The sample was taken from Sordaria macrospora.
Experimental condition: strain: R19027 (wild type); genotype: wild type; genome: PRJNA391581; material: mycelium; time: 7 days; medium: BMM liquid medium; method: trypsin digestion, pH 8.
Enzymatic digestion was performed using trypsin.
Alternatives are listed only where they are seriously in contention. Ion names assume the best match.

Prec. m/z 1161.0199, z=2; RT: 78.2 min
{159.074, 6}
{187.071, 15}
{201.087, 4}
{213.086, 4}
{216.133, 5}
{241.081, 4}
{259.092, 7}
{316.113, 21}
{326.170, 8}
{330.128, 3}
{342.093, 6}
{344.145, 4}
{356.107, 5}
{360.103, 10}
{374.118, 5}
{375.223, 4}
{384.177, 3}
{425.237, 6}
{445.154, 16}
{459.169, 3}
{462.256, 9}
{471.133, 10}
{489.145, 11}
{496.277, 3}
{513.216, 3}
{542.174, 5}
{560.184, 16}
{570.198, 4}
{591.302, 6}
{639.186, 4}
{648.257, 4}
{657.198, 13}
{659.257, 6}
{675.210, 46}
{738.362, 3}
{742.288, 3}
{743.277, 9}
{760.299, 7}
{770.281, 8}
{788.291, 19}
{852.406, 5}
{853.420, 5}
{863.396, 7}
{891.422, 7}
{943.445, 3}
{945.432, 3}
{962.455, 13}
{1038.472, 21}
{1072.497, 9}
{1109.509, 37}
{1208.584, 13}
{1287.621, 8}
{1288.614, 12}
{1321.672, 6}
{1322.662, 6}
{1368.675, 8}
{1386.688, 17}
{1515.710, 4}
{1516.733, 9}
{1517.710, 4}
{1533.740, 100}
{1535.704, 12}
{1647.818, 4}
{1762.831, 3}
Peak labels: 375.22 y3, 462.26 y4, 591.30 y5, 738.36 y6, 852.41 y7, 1038.47 y9, 1109.51 y10, 1208.58 y11, 1321.67 y12, 1533.74 y14, 187.07 b2, 316.11 b3, 445.15 b4, 560.18 b5, 675.21 b6, 788.29 b7, 1515.71 y14-H2O, 1516.73 y14-NH3, 542.17 b5-H2O, 657.20 b6-H2O, 770.28 b7-H2O, 159.07 a2, 760.30 a7, 201.09 int AE, 213.09 int PD, 216.13 int SK, 241.08 int EE-H2O, 259.09 int EE, 326.17 int DIP, 330.13 int AEE, 342.09 int EDD-H2O, 344.15 int DDI, 356.11 int EED-H2O, 360.10 int EDD, 374.12 int EED, 425.24 int PDLV, 489.15 int EEDD, 496.28 int PDLVA
Candidate peptides:
- DAEEDDIPDLVAGENFESKVE [99%]
Elemental formula: C98H149N23O42
Theoretical neutral mass: 2320.0230 Da
Cleavages seen: 15 of 20
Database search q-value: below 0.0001
Source protein: Nascent polypeptide-associated complex subunit beta (SMACR_02877, A0A8S8ZTW5)
Observed mass: 2320.025 Da
Residues the ladder does not order: D1-A2, P8-D9, G13-E14, K19-E21